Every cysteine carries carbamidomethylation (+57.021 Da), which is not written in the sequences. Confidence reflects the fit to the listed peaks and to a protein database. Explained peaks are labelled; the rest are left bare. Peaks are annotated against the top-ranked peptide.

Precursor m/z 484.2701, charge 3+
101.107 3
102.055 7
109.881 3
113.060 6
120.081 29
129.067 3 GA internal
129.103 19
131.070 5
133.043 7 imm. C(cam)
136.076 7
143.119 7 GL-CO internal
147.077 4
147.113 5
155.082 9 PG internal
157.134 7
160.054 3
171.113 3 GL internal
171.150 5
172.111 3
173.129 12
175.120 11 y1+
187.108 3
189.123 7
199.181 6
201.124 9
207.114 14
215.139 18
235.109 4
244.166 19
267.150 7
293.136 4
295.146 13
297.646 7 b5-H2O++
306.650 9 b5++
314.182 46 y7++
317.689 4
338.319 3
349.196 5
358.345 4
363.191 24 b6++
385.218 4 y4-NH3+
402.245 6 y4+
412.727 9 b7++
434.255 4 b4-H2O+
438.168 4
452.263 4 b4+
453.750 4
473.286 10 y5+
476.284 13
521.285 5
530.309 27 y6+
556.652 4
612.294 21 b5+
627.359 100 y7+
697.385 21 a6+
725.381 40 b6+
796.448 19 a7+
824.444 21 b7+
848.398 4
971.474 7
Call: RPPTCLVPGAGLGR
Match probability: 99%
Competing matches: -
Modifications: only the fixed ones
Precursor mass error: +0.7 ppm

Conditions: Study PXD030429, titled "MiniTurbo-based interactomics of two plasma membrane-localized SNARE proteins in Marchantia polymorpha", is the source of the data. The sample was sourced from Marchantia polymorpha. The protease used was trypsin. Instrument: Q Exactive (fragmentation by HCD).